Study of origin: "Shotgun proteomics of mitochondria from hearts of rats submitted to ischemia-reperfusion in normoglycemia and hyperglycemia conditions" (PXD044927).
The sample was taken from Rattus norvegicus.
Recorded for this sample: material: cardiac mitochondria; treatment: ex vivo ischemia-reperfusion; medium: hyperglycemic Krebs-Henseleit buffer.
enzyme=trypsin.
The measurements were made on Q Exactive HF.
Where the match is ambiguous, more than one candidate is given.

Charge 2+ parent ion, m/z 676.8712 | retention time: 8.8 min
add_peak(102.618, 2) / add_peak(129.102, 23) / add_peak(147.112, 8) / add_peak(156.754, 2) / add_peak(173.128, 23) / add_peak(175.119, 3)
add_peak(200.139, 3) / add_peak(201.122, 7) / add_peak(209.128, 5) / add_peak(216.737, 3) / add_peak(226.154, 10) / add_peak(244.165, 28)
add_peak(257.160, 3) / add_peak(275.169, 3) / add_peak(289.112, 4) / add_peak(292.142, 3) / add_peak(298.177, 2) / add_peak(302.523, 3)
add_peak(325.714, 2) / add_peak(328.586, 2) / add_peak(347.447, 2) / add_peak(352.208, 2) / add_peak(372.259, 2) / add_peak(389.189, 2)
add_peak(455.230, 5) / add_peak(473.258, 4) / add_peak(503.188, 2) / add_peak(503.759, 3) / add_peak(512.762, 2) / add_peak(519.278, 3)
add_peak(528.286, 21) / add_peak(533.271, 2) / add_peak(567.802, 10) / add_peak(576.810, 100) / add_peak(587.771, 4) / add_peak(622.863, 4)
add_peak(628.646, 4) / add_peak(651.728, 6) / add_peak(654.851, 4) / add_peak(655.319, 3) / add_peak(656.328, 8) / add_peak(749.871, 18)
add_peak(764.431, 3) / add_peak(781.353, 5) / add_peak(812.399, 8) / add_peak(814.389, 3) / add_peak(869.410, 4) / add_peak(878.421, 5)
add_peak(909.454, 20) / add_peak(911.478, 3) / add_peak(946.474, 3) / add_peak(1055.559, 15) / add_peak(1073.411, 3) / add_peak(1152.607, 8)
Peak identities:
147.112	y(1)
244.165	y(2)
372.259	y(3)
764.431	y(6)
1055.559	y(9)
528.286	y(9)²⁺
1152.607	y(10)
576.810	y(10)²⁺
201.122	b(2)
298.177	b(3)
129.102	y(1)-H2O
226.154	y(2)-H2O
519.278	y(9)-H2O²⁺
567.802	y(10)-H2O²⁺
173.128	a(2)
257.160	int(QK)
292.142	int(PGH)
389.189	int(PPGH)
Candidates:
- SLPPGHYTQKPK (confidence 0.99)
Elemental formula: C62H97N17O17 | Monoisotopic mass: 1351.7248 Da | Share of listed intensity explained: 63% | Protein's organism: Rattus norvegicus